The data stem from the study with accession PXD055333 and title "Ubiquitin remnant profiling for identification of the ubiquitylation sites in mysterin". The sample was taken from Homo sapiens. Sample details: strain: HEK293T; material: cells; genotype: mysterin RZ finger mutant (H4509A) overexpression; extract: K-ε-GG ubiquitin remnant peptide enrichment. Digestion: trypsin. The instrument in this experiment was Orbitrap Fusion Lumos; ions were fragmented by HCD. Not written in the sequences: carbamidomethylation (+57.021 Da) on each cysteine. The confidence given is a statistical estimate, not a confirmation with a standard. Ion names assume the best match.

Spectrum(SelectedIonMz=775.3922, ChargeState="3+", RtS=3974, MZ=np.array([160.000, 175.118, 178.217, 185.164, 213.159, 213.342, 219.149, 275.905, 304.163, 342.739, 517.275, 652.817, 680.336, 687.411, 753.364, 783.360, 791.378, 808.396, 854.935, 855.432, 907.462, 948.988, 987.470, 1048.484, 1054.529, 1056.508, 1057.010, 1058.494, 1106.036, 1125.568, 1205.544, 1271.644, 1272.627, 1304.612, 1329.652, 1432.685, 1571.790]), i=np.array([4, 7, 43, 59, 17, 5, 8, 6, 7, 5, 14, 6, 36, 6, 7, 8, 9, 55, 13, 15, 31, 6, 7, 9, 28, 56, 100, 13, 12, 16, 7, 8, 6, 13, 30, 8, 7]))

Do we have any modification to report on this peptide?
Yes, it bears a diglycine remnant of ubiquitin on K8.

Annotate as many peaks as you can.
m/z 175.118: y1
m/z 185.164: a2
m/z 213.159: b2
m/z 304.163: y2
m/z 517.275: y4
m/z 680.336: y5
m/z 753.364: b7
m/z 791.378: y6-NH3
m/z 808.396: y6
m/z 854.935: y13 2+
m/z 855.432: y13 2+ M+1
m/z 907.462: y7
m/z 1054.529: y8
m/z 1056.508: y17 2+
m/z 1057.010: y17 2+ M+1
m/z 1106.036: y18 2+
m/z 1125.568: y9
m/z 1272.627: y10
m/z 1329.652: y11
m/z 1571.790: y12

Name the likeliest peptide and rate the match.
  IVGCSVHK(+114.04)GFAFVQYVNER (0.99)

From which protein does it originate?
Heterogeneous nuclear ribonucleoproteins C1/C2 (HNRNPC, P07910), residues 43 to 61.